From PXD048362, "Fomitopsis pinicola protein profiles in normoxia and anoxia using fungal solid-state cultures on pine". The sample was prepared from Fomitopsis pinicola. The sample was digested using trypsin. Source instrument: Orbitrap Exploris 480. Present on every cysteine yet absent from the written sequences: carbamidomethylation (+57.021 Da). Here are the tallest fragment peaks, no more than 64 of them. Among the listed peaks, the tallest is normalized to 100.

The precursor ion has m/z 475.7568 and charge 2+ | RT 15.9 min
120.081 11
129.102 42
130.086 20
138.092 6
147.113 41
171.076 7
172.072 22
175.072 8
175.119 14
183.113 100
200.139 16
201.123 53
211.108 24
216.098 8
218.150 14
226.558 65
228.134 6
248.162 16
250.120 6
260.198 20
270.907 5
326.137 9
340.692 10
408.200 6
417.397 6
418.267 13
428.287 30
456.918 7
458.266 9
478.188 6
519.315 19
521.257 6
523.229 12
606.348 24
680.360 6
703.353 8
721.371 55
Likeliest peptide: GNVHDPLAK
ID confidence: 99%
Chemical formula: C41H67N13O13 | Theoretical neutral mass: 949.4981 Da | Cleavages seen: 6 of 8 | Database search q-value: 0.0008 | Protein match: Dienelactone hydrolase domain-containing protein (FOMPIDRAFT_1030925, S8FM91) | Residues whose order the peaks leave open: G1-N2, P6-L7
Assigned peaks: [(129.102, "y1-H2O+"), (130.086, "y1-NH3+"), (147.113, "y1+"), (172.072, "b2+"), (200.139, "y2-H2O+"), (201.123, "y2-NH3+"), (218.150, "y2+"), (340.692, "y6++"), (408.200, "b4+"), (428.287, "y4+"), (523.229, "b5+")]